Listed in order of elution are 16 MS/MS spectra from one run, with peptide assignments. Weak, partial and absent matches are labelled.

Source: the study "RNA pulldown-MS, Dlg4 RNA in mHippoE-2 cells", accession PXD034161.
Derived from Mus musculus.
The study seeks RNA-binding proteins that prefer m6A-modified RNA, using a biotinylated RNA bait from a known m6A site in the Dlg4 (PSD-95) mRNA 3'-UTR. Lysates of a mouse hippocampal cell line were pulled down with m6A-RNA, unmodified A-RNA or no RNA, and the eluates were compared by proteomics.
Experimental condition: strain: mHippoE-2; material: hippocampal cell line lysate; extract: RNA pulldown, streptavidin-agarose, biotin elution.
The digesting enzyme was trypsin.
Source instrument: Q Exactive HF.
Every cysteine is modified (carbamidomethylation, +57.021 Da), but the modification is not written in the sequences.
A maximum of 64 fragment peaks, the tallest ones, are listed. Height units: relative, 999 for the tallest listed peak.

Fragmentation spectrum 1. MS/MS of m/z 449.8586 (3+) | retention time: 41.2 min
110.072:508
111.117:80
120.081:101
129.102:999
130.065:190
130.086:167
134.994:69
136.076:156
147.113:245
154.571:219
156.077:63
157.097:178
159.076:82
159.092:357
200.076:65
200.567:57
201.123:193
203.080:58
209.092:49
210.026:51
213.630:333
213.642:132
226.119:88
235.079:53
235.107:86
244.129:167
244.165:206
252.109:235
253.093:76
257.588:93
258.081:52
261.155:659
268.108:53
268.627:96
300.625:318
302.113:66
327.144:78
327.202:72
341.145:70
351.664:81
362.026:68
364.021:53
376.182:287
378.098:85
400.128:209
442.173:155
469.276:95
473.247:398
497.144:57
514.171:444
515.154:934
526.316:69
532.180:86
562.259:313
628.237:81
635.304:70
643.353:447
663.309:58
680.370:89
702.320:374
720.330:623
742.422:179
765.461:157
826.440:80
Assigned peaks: no assignments
First choice: no peptide assigned

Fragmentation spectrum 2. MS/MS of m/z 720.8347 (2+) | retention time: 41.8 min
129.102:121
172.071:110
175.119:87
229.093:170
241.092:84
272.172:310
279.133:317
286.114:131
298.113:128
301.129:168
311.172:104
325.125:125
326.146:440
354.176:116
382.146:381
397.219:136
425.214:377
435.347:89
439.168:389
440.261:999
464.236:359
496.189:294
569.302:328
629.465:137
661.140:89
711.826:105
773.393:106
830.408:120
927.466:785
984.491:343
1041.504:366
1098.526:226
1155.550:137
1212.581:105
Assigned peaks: 175.119 y1 +R, 1041.504 y9, 1098.526 y10 +G, 1212.581 y11 +N, 711.826 precursor-H2O^2
First choice: MPNGM[Oxidation]YDGSALIR (0.75); something else (0.25)

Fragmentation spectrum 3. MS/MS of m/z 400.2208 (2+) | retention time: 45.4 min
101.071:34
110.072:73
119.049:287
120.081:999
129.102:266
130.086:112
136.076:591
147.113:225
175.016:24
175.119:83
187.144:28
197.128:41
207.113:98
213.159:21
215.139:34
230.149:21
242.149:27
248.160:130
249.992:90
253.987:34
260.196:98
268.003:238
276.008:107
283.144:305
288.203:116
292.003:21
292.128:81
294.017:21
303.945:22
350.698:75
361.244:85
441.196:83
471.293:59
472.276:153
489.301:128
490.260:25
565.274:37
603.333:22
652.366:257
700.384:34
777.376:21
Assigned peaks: no assignments
First choice: no reliable match

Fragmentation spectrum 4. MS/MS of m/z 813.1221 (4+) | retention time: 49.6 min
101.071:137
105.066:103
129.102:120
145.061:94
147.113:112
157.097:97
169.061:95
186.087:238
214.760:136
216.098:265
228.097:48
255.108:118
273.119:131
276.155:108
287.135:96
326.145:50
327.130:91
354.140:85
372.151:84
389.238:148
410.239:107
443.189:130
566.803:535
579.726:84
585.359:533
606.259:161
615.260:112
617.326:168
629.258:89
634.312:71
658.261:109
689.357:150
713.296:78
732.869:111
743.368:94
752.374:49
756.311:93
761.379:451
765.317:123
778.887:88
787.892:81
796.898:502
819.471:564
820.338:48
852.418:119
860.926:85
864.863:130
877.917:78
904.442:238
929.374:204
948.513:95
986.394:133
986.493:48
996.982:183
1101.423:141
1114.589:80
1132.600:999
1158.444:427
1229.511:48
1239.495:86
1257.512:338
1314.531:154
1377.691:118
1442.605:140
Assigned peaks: no assignments
First choice: no confident match

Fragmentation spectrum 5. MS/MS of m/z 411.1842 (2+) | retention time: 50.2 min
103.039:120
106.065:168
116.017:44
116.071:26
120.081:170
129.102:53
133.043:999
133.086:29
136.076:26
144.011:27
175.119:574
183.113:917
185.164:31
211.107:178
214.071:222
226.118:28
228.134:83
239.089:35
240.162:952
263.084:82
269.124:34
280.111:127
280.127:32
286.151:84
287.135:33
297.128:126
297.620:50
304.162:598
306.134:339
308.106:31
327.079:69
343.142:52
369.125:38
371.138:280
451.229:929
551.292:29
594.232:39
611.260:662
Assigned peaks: no assignments
First choice: not identified

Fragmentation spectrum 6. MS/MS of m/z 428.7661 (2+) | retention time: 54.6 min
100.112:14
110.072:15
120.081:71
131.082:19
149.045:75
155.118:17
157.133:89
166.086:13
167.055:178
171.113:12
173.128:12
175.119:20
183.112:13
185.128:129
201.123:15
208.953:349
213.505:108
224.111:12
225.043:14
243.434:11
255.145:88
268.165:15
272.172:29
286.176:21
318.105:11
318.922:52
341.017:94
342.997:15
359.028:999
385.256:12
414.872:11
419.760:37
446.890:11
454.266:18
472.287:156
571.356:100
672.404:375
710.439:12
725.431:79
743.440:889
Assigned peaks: no assignments
First choice: no peptide assigned

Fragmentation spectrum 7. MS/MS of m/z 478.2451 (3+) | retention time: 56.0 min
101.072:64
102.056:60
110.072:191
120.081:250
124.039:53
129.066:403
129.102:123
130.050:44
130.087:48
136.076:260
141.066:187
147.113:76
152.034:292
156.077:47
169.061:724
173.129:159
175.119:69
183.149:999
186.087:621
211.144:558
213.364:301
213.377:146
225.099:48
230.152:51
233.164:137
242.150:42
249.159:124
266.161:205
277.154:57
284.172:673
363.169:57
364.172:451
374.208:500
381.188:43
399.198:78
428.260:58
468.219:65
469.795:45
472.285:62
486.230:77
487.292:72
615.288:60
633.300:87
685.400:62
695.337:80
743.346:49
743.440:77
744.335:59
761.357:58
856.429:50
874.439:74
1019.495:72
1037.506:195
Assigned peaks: no assignments
First choice: unassigned

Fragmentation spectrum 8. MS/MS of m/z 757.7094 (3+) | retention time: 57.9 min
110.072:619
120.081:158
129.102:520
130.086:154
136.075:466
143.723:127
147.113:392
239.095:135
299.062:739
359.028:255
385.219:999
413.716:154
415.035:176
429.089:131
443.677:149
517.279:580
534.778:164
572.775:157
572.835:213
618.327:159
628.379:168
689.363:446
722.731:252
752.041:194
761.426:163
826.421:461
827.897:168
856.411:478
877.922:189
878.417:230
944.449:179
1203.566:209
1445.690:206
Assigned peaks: 147.113 y1 +K, 517.279 y4 +PCI, 618.327 y5 +T, 689.363 y6 +A, 826.421 y7 +H, 413.716 y7^2, 534.778 y9^2 +LE, 385.219 b3 +RLD, 856.411 b8, 1203.566 b11 +PSY, 1445.690 b13 +LE, 877.922 b16^2 +HAT, 129.102 y1-H2O, 130.086 y1-NH3, 110.072 H immonium, 136.075 Y immonium, 878.417 b16^2 isotope
First choice: RLDPSEGTPSYLEHATPCIK (0.90)
Mass error: +2.7 ppm
Bonds covered: 8 of 19
Organism: Mus musculus

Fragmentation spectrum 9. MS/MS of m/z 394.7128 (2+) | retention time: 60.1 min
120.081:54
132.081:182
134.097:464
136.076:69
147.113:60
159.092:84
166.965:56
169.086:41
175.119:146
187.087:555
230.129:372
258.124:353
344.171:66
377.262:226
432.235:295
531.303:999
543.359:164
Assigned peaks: no assignments
First choice: unidentified

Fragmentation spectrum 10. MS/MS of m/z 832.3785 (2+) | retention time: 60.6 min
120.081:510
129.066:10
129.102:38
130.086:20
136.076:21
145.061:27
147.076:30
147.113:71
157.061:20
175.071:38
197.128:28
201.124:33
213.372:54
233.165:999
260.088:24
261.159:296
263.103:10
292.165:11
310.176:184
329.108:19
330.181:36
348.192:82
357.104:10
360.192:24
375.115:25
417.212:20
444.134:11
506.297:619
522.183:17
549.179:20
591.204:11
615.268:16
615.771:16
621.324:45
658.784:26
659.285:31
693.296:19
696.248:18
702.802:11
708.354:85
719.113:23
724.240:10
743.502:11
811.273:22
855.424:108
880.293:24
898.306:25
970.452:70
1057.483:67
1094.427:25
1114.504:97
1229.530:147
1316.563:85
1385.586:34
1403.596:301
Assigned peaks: no assignments
First choice: unidentified

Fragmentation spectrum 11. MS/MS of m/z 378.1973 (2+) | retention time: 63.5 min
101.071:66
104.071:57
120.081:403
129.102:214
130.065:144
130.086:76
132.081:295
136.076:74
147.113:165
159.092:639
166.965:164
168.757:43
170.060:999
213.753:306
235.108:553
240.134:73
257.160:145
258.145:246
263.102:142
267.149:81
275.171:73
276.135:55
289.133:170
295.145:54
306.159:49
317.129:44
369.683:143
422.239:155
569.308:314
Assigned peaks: no assignments
First choice: not identified

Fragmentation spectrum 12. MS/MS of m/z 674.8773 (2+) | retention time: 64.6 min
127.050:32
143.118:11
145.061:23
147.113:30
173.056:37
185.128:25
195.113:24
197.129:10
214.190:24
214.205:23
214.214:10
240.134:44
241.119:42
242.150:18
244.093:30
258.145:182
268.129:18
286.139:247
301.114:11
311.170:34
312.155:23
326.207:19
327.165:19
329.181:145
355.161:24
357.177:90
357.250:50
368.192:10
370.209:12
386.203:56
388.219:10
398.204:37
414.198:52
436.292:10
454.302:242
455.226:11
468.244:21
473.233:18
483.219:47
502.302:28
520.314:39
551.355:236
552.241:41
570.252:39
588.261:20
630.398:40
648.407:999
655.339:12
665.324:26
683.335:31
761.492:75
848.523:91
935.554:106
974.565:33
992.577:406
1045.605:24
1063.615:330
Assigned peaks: 147.113 y1 +K, 848.523 y7, 935.554 y8 +S, 301.114 b3 +NDA, 414.198 b4 +L, 483.219 b5-H2O, 386.203 a4
First choice: NDALSM[Oxidation]IIKSLK (0.30); something else (0.70)

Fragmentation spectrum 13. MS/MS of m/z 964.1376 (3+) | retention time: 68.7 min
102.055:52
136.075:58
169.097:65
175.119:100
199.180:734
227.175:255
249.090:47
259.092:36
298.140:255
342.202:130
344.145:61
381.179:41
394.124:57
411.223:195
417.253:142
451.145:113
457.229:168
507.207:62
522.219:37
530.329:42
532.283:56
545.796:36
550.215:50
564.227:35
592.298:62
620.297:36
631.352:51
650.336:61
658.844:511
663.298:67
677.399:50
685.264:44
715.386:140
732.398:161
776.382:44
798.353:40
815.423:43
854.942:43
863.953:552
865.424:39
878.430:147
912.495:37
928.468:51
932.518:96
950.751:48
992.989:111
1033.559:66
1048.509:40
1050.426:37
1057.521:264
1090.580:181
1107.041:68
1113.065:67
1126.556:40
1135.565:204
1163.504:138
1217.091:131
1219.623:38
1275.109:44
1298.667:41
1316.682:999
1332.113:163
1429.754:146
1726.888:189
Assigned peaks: no assignments
First choice: unidentified
Seems to contain ions of: LIDDYGVEEEPAELPEGTSLTVDNKR, 3+, precursor 963.80. Ions: 175.119 y1, 227.175 b2, 342.202 b3, 457.229 b4, 532.283 y4, 620.297 b5, 631.352 y5, 732.398 y6, 776.382 b7, 932.518 y8, 1033.559 y9, 1090.580 y10, 1163.504 b10, 1219.623 y11, 1316.682 y12, 1726.888 y16

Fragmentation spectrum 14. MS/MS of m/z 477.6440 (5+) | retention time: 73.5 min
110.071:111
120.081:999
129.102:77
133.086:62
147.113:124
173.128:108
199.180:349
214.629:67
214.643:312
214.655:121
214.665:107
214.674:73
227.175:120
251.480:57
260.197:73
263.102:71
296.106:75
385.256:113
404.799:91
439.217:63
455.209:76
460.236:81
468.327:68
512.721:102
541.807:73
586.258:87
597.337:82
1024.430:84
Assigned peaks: 147.113 y1 +K, 439.217 y3 +YE, 455.209 y7^2, 1024.430 y8 +D, 512.721 y8^2, 586.258 y9^2 +F, 227.175 b2 +II, 129.102 y1-H2O, 541.807 b10-H2O^2, 199.180 a2, 263.102 internal-FD, 110.071 H immonium, 120.081 F immonium
First choice: IIATFKHTTSIFDDFAHYEK (0.90)
Mass error: -0.5 ppm
Bonds covered: 6 of 19
Organism: Mus musculus

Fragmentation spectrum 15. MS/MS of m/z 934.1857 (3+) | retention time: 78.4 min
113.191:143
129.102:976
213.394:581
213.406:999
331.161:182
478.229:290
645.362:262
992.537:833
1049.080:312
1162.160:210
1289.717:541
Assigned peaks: 992.537 y8, 1289.717 y11 +PTV, 645.362 y11^2, 1049.080 y18^2, 1162.160 y20^2 +LI, 331.161 b3 +SDK, 478.229 b4 +F, 129.102 y1-H2O
First choice: SDKFLIIPLHSLM[Oxidation]PTVNQTQVFKK (0.60); something else (0.40)

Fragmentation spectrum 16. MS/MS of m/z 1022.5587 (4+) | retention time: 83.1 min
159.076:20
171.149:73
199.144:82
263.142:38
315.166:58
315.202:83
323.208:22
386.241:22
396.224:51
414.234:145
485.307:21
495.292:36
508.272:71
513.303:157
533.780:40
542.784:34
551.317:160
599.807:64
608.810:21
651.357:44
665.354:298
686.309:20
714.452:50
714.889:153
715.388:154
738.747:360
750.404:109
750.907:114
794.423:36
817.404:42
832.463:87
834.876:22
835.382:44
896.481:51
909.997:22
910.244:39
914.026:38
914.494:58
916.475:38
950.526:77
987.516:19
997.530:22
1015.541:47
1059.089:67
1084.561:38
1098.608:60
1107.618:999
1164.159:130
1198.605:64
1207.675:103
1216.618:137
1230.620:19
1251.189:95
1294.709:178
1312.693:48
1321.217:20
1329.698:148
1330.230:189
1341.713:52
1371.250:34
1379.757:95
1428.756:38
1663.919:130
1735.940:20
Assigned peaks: no assignments
First choice: none found